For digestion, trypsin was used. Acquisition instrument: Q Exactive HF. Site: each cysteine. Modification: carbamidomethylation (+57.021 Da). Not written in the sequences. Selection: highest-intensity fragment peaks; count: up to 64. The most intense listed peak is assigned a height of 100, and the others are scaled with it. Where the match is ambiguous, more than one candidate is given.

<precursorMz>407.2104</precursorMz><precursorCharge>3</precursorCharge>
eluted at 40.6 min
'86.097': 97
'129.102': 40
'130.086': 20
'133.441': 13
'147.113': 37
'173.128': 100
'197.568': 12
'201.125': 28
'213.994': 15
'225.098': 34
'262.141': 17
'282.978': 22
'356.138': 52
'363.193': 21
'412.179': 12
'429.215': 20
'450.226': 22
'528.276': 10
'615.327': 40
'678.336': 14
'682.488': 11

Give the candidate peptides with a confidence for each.
KENGIDLSTDK - 99%

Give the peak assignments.
y1 = 147.113, y2 = 262.141, y3 = 363.193, y4 = 450.226, y6 = 678.336, b4 = 429.215, y1-H2O = 129.102, y1-NH3 = 130.086, b4-NH3 = 412.179, LS internal = 201.125, Imm-L/I = 86.097

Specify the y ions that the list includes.
y1, y2, y3, y4 and y6.